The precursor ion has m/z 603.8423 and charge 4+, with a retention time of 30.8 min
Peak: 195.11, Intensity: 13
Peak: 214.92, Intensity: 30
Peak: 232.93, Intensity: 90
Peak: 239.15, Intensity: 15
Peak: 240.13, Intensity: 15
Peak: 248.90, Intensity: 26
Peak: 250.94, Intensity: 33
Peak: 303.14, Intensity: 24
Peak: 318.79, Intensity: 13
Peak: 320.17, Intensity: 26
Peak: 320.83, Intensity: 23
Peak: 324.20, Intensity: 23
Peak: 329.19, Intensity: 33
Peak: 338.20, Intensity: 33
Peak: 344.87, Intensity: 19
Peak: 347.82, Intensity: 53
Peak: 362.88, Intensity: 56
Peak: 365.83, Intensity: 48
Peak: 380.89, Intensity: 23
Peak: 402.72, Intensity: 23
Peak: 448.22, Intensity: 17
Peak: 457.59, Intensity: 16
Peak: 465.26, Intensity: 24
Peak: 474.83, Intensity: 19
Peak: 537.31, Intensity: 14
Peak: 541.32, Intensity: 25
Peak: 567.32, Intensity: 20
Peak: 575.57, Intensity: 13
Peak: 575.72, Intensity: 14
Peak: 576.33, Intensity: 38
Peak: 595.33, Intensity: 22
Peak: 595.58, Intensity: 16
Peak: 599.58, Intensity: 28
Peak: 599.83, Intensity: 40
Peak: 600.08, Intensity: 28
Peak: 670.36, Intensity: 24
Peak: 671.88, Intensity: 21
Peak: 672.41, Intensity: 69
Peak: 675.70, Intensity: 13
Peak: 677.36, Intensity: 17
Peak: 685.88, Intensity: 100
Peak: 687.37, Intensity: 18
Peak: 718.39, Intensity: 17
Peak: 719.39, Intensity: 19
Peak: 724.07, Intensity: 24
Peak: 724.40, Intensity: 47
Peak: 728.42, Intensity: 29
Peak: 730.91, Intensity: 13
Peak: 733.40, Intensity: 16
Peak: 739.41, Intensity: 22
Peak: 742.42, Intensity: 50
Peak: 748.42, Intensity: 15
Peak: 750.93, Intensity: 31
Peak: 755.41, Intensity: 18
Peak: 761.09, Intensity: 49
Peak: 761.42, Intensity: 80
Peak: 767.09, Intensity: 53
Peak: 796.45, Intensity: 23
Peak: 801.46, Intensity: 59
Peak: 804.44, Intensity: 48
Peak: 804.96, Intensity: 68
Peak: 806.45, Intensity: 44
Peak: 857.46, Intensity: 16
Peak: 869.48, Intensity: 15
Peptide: YRQKVEPLRAELQEGARQKL [99%]
Mods: none; Elemental formula: C105H178N34O31; Monoisotopic mass: 2411.3397 Da; Cleavages seen: 11 of 19; Precursor neutral mass: 2411.340 Da; Stretches of unproven order: Y1-R2, Q3-K4, P7-E11, G15-R17
Assigned peaks: y6 = 672.41 | y7 = 801.46 | y8^2 = 465.26 | y14^2 = 804.96 | y15^2 = 869.48 | b2 = 320.17 | b4 = 576.33 | b5^2 = 338.20 | b6 = 804.44 | b6^2 = 402.72 | b11^2 = 685.88 | b11^3 = 457.59 | b12^2 = 742.42 | b13^2 = 806.45 | b17^3 = 675.70 | b18^3 = 718.39 | b19^3 = 761.09 | y14-NH3^2 = 796.45 | b2-NH3 = 303.14 | b5-H2O^2 = 329.19 | b11-NH3^2 = 677.36 | prec-NH3^4 = 599.58 | internal-PLRAE = 567.32 | prec-NH3^4 iso1 = 599.83 | prec-NH3^4 iso2 = 600.08 | b19^3 iso1 = 761.42

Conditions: Species sampled: Homo sapiens. Experimental condition: material: urine; method: CE-MS/MS, Orbitrap Velos, positive mode, HCD. Proteolytic digestion was not part of the sample preparation.